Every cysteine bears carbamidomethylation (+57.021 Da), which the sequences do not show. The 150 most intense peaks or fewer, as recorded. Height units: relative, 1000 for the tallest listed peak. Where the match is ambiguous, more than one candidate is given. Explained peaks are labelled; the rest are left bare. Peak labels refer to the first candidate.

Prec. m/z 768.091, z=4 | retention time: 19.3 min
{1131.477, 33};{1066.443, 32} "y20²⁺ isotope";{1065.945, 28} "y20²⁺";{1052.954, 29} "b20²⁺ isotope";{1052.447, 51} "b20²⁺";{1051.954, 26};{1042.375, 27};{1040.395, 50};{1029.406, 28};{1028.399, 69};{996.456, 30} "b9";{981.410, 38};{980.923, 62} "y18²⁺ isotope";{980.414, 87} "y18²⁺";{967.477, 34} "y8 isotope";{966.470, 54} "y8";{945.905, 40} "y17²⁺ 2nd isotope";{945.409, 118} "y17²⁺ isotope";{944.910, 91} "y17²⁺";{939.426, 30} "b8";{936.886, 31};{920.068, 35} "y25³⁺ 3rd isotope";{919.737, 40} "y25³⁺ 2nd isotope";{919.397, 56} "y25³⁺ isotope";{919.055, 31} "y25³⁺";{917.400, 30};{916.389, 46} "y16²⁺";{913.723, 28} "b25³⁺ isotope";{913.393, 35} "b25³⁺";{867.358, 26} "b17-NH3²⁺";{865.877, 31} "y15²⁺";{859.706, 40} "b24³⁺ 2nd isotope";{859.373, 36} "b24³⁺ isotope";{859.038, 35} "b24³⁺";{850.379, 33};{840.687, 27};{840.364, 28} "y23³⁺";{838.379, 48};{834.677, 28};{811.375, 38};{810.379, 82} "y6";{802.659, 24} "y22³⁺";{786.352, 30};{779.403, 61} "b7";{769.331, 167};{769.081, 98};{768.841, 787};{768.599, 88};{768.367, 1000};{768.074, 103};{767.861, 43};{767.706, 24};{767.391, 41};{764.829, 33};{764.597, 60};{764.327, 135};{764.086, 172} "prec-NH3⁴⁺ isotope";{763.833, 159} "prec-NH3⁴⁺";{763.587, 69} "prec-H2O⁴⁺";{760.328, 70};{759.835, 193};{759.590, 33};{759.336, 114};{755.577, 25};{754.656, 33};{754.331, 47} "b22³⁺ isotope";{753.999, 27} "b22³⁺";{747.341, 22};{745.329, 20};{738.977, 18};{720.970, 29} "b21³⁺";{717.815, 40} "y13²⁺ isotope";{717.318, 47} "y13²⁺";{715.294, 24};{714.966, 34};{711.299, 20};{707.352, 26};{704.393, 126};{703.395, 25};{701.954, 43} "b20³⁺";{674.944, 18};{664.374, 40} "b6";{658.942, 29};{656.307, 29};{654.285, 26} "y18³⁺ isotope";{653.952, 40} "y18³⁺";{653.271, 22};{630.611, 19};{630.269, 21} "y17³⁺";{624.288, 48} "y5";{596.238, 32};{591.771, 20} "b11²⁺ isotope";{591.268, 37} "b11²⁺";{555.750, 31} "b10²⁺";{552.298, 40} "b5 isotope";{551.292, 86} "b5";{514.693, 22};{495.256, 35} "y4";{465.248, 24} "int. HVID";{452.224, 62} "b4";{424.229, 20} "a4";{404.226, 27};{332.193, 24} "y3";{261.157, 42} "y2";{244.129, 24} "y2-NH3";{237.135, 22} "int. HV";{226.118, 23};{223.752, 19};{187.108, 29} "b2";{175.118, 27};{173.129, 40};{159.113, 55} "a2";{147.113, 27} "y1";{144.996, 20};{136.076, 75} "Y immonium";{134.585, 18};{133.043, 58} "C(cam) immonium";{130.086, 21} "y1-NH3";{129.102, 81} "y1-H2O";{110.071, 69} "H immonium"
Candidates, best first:
1. SVQHVIDCGNAGTCHGGDHTGVWEYANK (0.99)
Mods: only the fixed ones
Molecular formula: C128H189N41O44S2
Calculated mass: 3068.3254 Da
Matched intensity: 41%
Bond coverage: 21 of 27
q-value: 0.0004
From protein: Cathepsin Z (ctsz, A0A8D3C879)
Precursor neutral mass: 3068.335 Da
Cleavage: one end was not made by the enzyme
Residues whose order the peaks leave open: S1-V2, C14-H15, G16-T20

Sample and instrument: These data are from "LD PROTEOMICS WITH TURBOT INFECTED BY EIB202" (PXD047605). The origin of the sample is Scophthalmus maximus. Conditions of this sample: material: liver lipid droplets; time: 48 hours post-injection; treatment: PBS injection (control). Protease used: trypsin. The mass spectrometer used was Q Exactive HF, with HCD as the fragmentation method.